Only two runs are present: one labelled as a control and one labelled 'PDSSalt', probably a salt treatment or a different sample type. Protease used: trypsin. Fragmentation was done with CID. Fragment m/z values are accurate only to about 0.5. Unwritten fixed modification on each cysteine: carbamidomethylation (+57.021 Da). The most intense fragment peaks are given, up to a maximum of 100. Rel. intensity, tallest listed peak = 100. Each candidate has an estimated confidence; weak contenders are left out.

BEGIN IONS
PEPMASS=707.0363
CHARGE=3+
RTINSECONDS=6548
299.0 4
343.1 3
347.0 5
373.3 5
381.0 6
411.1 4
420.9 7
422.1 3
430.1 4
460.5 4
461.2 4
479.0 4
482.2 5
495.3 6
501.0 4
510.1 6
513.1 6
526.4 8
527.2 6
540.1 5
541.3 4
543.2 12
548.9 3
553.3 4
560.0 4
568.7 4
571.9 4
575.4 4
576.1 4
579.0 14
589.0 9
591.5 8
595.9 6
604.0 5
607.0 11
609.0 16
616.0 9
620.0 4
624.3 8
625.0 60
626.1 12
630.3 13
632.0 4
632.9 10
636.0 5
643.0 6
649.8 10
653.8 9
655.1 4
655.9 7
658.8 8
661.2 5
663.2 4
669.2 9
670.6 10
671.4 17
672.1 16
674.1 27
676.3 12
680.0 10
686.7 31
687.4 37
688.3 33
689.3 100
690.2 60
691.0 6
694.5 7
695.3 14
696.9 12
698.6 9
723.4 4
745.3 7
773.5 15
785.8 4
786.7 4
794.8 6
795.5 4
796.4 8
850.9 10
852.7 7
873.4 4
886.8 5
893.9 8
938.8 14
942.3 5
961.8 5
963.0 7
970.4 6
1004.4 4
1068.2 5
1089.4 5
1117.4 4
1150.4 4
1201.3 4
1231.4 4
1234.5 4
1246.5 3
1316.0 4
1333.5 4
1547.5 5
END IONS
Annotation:
630.3  y6
687.4  y7
873.4  y9
674.1  y12 2+
1246.5  b10
1333.5  b11
669.2  y7-H2O
773.5  b7 or b14 2+
Proposed sequence: DTNSLLEFYYSVGGLLSLK (good, 90%)
Modified residues: none
Formula: C98H151N21O31
Calculated mass: 2118.0885 Da
Measured neutral mass: 2118.087 Da
Residues whose order the peaks leave open: D1-E7, F8-Y10, G14-K19